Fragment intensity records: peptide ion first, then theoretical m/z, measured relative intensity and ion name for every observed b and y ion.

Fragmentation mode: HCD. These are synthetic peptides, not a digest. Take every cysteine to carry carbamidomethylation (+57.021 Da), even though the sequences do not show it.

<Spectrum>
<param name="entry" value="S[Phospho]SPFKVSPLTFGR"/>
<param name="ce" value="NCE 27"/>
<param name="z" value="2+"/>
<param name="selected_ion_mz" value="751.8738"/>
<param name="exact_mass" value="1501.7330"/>
<mz_array>175.119 232.140 379.209 480.257 502.798 512.249 624.859 668.375 690.393 726.322 777.425 876.494 1004.589 1151.657</mz_array>
<intensity_array>3 4 4 3 15 11 77 31 39 4 100 84 27 50</intensity_array>
<assignment>"y1" "y2" "y3" "y4" "y9++" "b9++" "y11++" "y12++" "y6" "b6" "y7" "y8" "y9" "y10"</assignment>
</Spectrum>

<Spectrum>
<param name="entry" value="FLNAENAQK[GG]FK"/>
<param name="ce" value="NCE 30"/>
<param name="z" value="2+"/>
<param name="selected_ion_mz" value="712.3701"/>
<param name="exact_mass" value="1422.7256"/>
<mz_array>147.113 261.160 294.181 375.203 446.240 489.754 525.272 536.319 575.282 582.294 638.836 664.378 689.325 735.415 760.362 849.458 888.421 978.500 1049.537 1130.559 1163.580 1276.664</mz_array>
<intensity_array>20 73 32 53 16 2 9 37 6 22 12 28 2 36 6 83 3 76 63 6 100 3</intensity_array>
<assignment>"y1" "b2" "y2" "b3" "b4" "y7++" "y8++" "y3" "b5" "y9++" "y10++" "y4" "b6" "y5" "b7" "y6" "b8" "y7" "y8" "b9" "y9" "y10"</assignment>
</Spectrum>

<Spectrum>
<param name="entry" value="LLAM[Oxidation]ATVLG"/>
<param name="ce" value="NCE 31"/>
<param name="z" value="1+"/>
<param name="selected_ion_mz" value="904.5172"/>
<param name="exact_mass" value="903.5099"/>
<mz_array>227.175 298.213 445.248 516.285 617.333 716.401 829.485</mz_array>
<intensity_array>43 91 100 60 70 66 17</intensity_array>
<assignment>"b2" "b3" "b4" "b5" "b6" "b7" "b8"</assignment>
</Spectrum>

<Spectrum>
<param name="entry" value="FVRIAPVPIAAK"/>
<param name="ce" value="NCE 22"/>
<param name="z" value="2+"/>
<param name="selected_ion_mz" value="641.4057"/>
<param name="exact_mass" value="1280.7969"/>
<mz_array>147.113 218.150 289.187 440.774 497.316 499.324 532.834 568.353 783.488 993.624 1064.661 1135.699</mz_array>
<intensity_array>60 47 47 50 41 44 71 31 100 41 30 58</intensity_array>
<assignment>"y1" "y2" "y3" "b8++" "b9++" "y5" "b10++" "b11++" "b7" "b9" "b10" "b11"</assignment>
</Spectrum>

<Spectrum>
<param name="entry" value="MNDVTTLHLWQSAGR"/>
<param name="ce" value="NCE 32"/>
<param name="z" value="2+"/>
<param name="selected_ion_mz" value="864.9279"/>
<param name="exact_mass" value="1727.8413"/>
<mz_array>175.119 232.140 246.091 303.178 361.118 390.210 460.186 477.749 518.268 534.291 561.234 584.815 635.339 684.873 704.347 742.386 799.408 817.432 912.424 954.490 1025.508 1067.574 1168.622 1211.588 1269.670 1339.646 1368.738 1483.765</mz_array>
<intensity_array>12 6 17 4 87 23 12 12 17 4 4 2 10 10 60 10 4 62 13 100 10 37 38 4 60 2 8 8</intensity_array>
<assignment>"y1" "y2" "b2" "y3" "b3" "y4" "b4" "y8++" "y5" "y9++" "b5" "y10++" "y11++" "y12++" "y6" "y13++" "y14++" "y7" "b8" "y8" "b9" "y9" "y10" "b10" "y11" "b11" "y12" "y13"</assignment>
</Spectrum>